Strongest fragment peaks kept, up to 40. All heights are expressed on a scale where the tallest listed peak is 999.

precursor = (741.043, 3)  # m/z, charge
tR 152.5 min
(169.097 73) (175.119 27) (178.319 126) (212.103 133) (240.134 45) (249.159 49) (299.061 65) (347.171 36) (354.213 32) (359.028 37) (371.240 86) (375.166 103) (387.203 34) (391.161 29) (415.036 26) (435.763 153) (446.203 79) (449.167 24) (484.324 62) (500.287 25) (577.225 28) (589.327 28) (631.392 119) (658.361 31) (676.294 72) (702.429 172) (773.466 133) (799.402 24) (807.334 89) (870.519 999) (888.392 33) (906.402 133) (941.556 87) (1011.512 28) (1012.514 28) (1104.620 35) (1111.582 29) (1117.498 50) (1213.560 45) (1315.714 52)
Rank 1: ADFDQVMVPNYAPAAFIPVR
Reliability: 99%
Other candidates: none found
Theoretical neutral mass: 2220.1038 Da
Matched intensity: 85%
Backbone bonds with an ion: 14 of 19
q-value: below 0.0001
Precursor neutral mass: 2220.107 Da
Ion assignments:
AP internal 169.097
y1 175.119
PN internal 212.103
APA internal 240.134
y3-NH3 354.213
y3 371.240
PNY internal 375.166
PAAF internal 387.203
FDQ internal 391.161
y8²⁺ 435.763
PNYA internal 446.203
b4 449.167
y4 484.324
PAAFI internal 500.287
b5 577.225
y5 631.392
y12²⁺ 658.361
b6 676.294
y6 702.429
y7 773.466
b7 807.334
y8 870.519
b8-H2O 888.392
b8 906.402
y9 941.556
y10 1104.620
b10 1117.498
y12 1315.714

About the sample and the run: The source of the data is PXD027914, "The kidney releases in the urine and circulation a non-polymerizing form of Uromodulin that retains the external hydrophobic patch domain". Experimental condition: organism: Homo sapiens; method: Orbitrap Fusion Lumos, trypsin digest, EThcD. Cleaved with trypsin. The fragments were produced by HCD.